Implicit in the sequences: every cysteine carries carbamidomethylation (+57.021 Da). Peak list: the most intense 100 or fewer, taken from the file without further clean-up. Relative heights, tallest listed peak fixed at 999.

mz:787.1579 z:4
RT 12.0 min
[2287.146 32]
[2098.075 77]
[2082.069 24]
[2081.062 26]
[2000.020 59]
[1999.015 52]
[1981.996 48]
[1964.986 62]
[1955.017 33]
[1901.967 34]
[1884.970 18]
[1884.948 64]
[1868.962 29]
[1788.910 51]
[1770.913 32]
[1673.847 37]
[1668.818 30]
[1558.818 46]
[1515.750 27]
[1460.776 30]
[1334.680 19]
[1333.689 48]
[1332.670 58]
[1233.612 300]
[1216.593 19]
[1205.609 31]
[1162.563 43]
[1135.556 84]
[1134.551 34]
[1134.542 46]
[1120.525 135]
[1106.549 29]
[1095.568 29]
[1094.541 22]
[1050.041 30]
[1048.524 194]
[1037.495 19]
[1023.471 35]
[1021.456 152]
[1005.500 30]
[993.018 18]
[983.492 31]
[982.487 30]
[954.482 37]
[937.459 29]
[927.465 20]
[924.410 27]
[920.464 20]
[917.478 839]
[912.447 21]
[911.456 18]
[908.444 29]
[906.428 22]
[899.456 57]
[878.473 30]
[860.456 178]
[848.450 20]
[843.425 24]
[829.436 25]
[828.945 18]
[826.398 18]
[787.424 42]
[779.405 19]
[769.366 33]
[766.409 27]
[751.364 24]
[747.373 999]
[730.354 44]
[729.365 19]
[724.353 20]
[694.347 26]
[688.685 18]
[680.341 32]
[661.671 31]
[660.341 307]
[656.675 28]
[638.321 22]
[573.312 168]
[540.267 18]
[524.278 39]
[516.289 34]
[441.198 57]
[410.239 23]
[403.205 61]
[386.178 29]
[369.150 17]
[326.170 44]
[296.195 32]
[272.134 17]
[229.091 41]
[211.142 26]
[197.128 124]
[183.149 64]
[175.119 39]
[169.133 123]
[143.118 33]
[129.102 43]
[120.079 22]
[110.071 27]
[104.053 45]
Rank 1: VPLDDLTNHDIVKPVVNNNMGISSGINNR - confident
PTMs: none
Molecular formula: C133H221N41O45S
Monoisotopic mass: 3144.5986 Da
Mass error: +1.2 ppm
Explained intensity: 71%
Bonds covered: 20 of 28
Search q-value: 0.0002
Neutral mass: 3144.602 Da
Order taken from the database: V1-P2, L3-D5, L6-H9
Labelled peaks: 104.053 = immonium M; 110.071 = immonium H; 169.133 = a2; 175.119 = y1; 183.149 = int. PL-CO; 197.128 = b2; 211.142 = int. PL; 229.091 = int. NN; 272.134 = y2-NH3; 296.195 = int. PVV; 326.170 = int. PLD; 386.178 = y3-NH3; 403.205 = y3; 410.239 = int. PVVN; 441.198 = int. PLDD; 516.289 = y4; 524.278 = int. PVVNN; 540.267 = b5; 573.312 = y5; 638.321 = int. PVVNNN; 660.341 = y6; 729.365 = y7-H2O; 730.354 = y7-NH3; 747.373 = y7; 779.405 = b14^2+; 828.945 = b15^2+; 829.436 = b23^3+; 843.425 = y16^2+; 860.456 = y8; 878.473 = b16^2+; 899.456 = y9-H2O; 917.478 = y9; 1005.500 = b9; 1048.524 = y10; 1106.549 = b20-NH3^2+; 1120.525 = b10; 1162.563 = y11; 1205.609 = a11; 1216.593 = b11-NH3; 1233.612 = b11; 1332.670 = b12; 1460.776 = b13; 1668.818 = y16-NH3; 2081.062 = b19-NH3; 2082.069 = b19-NH3 M+1; 2098.075 = b19

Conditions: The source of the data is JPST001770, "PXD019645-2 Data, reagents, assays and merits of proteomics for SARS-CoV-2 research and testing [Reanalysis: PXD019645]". Proteins were digested with trypsin. MS instrument: Orbitrap Fusion Lumos.